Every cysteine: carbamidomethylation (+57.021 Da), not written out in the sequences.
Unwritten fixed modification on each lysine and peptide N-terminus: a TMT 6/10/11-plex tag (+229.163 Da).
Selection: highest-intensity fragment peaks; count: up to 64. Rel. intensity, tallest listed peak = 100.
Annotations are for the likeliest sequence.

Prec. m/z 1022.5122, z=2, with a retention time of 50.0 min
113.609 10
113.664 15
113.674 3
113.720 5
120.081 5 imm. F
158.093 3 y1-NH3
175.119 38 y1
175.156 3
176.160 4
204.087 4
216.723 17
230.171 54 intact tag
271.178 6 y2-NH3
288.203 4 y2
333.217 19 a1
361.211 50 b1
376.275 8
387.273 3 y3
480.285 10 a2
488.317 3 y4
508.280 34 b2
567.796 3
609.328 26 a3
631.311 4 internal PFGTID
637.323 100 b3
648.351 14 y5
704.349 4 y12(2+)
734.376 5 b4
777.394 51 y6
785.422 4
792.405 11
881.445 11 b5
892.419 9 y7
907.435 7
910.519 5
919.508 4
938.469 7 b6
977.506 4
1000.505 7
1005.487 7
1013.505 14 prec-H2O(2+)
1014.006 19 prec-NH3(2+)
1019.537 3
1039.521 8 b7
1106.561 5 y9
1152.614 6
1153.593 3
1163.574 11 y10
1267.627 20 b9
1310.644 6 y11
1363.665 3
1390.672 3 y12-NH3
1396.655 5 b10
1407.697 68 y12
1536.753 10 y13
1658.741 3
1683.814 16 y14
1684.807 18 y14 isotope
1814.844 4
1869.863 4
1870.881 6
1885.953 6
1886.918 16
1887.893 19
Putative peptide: MFEPFGTIDECTVLR, 0.99
Formula: C88[13C]4H143N20[15N]O27S2; Calculated mass: 2043.0008 Da; Order taken from the database: none

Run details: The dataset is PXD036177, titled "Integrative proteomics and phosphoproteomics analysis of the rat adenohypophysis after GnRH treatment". The sample was prepared from Rattus norvegicus. Sample conditions: material: adenohypophysis; multiplexed conditions: negative control and GnRH (gonadorelin) treated. Protease used: trypsin. Mass spectrometer Q Exactive HF, fragmentation HCD.